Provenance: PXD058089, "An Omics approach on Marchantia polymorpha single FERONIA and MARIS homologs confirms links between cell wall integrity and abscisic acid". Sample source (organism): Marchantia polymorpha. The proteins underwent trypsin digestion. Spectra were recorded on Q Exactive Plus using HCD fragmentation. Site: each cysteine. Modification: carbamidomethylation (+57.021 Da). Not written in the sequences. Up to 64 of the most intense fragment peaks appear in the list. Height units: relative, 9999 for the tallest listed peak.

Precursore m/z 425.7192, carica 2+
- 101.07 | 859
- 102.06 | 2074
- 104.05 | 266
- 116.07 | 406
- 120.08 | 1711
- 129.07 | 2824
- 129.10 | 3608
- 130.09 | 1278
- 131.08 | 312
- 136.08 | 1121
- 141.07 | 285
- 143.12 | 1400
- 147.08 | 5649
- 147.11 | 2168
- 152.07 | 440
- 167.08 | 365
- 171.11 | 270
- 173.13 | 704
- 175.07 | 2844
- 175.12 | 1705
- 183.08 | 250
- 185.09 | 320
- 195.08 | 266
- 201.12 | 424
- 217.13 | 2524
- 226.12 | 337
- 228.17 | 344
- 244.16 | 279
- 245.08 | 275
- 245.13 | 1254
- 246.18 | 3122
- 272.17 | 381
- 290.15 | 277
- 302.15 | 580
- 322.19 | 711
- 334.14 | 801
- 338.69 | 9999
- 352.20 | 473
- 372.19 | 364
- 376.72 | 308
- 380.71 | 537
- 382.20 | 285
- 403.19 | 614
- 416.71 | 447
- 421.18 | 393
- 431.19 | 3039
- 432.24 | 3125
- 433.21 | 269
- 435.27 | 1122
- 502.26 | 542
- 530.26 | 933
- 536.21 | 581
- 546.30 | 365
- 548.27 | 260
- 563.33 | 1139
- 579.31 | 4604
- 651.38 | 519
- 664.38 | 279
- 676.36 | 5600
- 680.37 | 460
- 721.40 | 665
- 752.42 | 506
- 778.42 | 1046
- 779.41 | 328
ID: SSPFGEVK - very strong, 99%
Modified residues: none; Elemental formula: C38H59N9O13; Monoisotopic mass: 849.4232 Da; Precursor mass error: +0.7 ppm; Backbone bonds with an ion: 6 of 7; From protein: J domain-containing protein (AXG93_2189s1230, A0A176WQV3); Location: 409-416; Taxon: Marchantia polymorpha; Neutral mass: 849.424 Da; Order not fixed by the main ion series: G5-E6
Labelled peaks:
  338.69 y6^2
  147.08 a2
  676.36 y6
  579.31 y5
  129.10 y1-H2O
  432.24 y4
  246.18 y2
  431.19 int PFGE
  175.07 b2
  217.13 int PF-CO
  147.11 y1
  102.06 imm. E
  120.08 imm. F
  130.09 y1-NH3
  245.13 int PF
  530.26 int PFGEV
  334.14 int FGE
  302.15 int PFG
  416.71 p-H2O^2
  167.08 int SP-H2O
  228.17 y2-H2O
  185.09 int SP
  382.20 y7^2
  433.21 int FGEV
Looks chimeric with: AGGTQLFR [z=2] - b2 129.07, y1 175.12, y2 322.19, y3 435.27, y4 563.33, y5 664.38, y6 721.40, y7 778.42